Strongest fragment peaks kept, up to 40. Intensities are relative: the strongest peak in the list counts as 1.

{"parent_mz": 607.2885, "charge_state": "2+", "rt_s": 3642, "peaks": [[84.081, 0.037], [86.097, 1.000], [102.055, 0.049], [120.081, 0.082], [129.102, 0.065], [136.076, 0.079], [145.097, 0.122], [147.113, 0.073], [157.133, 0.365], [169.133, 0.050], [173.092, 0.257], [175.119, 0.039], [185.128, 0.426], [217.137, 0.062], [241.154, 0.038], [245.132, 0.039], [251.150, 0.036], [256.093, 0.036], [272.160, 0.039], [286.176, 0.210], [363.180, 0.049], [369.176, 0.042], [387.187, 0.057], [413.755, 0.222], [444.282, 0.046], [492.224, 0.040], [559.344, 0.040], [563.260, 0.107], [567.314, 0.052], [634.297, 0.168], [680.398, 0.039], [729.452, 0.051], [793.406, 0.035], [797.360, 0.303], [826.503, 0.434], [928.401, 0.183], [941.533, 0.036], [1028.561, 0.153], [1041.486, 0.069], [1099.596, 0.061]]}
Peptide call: TALMYAAEMGR (0.99)
Mods: none
Chemical formula: C51H84N14O16S2
Theoretical neutral mass: 1212.5631 Da
Error: -0.5 ppm
Cleavages seen: 8 of 10
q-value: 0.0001
Protein's organism: Giardia intestinalis
Residues whose order the peaks leave open: T1-A2, M9-G10
Fragment ions:
ion	m/z
y1	175.12
y3	363.18
y4	492.22
y5	563.26
y6	634.30
y7	797.36
y8	928.40
y9	1041.49
b2	173.09
b3	286.18
a2	145.10
LM-28 internal	217.14
LM internal	245.13
immonium L/I	86.10
immonium E	102.06
immonium Y	136.08
Further peaks fit a co-eluting peptide: IASDPGLAEVIK (2+, m/z 606.84): y1 147.11, b2 185.13, b3 272.16, b4 387.19, y5 559.34, y7 729.45, y8 826.50, y9 941.53, y10 1028.56, y11 1099.60

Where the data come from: Organism(s): Giardia lamblia ATCC 50803. Recorded for this sample: material: trophozoite cells; medium: TYI-S-33; strain: WB-C6; genotype: parental, metronidazole sensitive. Enzyme used for proteolysis: trypsin. Instrument: Q Exactive Plus; fragmentation: HCD.